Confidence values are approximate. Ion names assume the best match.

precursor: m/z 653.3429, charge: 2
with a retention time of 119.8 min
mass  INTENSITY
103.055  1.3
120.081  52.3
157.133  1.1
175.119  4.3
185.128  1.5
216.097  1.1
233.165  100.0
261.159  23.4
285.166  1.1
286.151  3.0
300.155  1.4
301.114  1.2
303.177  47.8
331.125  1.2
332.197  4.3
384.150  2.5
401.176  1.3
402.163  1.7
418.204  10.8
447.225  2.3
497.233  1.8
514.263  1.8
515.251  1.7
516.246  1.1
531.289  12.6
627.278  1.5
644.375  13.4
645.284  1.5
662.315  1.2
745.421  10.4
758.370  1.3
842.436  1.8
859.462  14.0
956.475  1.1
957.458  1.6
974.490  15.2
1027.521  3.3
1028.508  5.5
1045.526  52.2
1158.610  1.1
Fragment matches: 175.119 = y1; 303.177 = y2; 418.204 = y3; 531.289 = y4; 644.375 = y5; 745.421 = y6; 859.462 = y7; 974.490 = y8; 1045.526 = y9; 1158.610 = y10; 261.159 = b2; 332.197 = b3; 447.225 = b4; 662.315 = b6; 285.166 = y2-H2O; 286.151 = y2-NH3; 401.176 = y3-NH3; 514.263 = y4-NH3; 842.436 = y7-NH3; 956.475 = y8-H2O; 957.458 = y8-NH3; 1027.521 = y9-H2O; 1028.508 = y9-NH3; 645.284 = b6-NH3; 758.370 = b7-NH3; 233.165 = a2; 157.133 = internal IA-CO; 185.128 = internal IA; 216.097 = internal NT; 300.155 = internal IAD; 301.114 = internal ADN; 331.125 = internal DNT; 402.163 = internal ADNT; 120.081 = imm. F
Proposed peptide: FIADNTLIDQR
Match probability: 99%
Calculated monoisotopic mass: 1304.6725 Da | Mass error: -0.9 ppm | Bond coverage: 10 of 10 | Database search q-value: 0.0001 | From protein: Elongation factor Ts (tsf, P55975) | Species: Helicobacter pylori | Precursor neutral mass: 1304.671 Da

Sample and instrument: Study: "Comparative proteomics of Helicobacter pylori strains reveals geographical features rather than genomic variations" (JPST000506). Proteolytic enzyme: trypsin.